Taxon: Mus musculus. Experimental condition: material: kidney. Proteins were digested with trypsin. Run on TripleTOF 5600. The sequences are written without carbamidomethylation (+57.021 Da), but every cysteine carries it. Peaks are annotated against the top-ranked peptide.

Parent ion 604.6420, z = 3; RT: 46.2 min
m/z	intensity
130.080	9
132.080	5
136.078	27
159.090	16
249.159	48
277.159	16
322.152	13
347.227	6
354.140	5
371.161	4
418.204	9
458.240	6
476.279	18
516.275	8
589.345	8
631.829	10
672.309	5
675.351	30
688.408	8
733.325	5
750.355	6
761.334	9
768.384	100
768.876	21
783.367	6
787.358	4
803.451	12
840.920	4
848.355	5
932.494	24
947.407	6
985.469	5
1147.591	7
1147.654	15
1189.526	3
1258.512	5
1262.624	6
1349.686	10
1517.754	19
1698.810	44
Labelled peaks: y3 at 347.227 | y4 at 476.279 | y5 at 589.345 | y7 at 803.451 | y8 at 932.494 | y11 at 1262.624 | y11++ at 631.829 | y12 at 1349.686 | y12++ at 675.351 | y13++ at 768.384 | y14 at 1698.810 | b2 at 277.159 | y8-NH3++ at 458.240 | y13-H2O at 1517.754 | y14-H2O++ at 840.920 | a2 at 249.159 | imm Y at 136.078 | imm W at 159.090
Top hit: IYWSDSKEDVIESIK - 99%
Modified residues: none
Precursor error: +2.9 ppm
Backbone bonds with an ion: 9 of 14
Protein match: Low-density lipoprotein receptor-related protein 2 (Lrp2, A2ARV4)
Location: 4246-4260
Species: Mus musculus
Neutral mass: 1810.904 Da
Stretches of unproven order: D5-K7, D9-V10, S13-K15